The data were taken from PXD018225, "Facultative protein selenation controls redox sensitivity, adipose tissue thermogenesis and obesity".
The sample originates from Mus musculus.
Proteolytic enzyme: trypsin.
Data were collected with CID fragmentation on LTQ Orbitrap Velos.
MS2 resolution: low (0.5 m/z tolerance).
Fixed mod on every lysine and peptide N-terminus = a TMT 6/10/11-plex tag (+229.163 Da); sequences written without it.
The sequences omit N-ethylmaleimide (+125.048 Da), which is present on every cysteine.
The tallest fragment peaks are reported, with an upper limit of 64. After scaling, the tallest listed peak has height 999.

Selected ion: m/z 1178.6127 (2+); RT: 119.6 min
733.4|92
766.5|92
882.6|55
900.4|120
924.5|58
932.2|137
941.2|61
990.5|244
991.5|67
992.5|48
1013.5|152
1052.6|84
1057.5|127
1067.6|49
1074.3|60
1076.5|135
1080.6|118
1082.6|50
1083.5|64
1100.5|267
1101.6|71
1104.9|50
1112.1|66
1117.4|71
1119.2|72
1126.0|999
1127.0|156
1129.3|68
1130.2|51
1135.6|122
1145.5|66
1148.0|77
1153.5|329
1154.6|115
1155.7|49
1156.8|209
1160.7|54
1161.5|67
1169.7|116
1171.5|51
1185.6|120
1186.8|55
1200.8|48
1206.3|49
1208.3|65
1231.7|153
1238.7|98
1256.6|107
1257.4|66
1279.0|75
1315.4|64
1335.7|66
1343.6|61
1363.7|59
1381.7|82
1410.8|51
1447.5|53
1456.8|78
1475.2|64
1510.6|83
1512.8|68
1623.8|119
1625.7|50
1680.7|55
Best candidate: GPSENGELSAPLELGSLVN(deam)GVS (confidence 85%)
Elemental formula: C98[13C]4H167N24[15N]O38; Mass error: +4.2 ppm; Explained intensity: 30%; Bonds covered: 7 of 21; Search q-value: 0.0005; Source protein: RNA-binding protein FXR2 (Fxr2, Q9WVR4); Observed mass: 2355.211 Da; Stretches of unproven order: G1-E7, P11-L12, E13-L14, S16-S22
Fragment ions:
* 733.4 = y8
* 1185.6 = y12
* 1256.6 = y13
* 1456.8 = y15
* 900.4 = b7
* 1013.5 = b8
* 1100.5 = b9
* 1171.5 = b10
* 1381.7 = b12
* 1623.8 = b14
* 1680.7 = b15
* 1238.7 = y13-H2O
* 1082.6 = b9-H2O
* 1083.5 = b9-NH3
* 1153.5 = b10-H2O
* 1363.7 = b12-H2O
* 1169.7 = precursor-H2O++
* 1101.6 = b9 isotope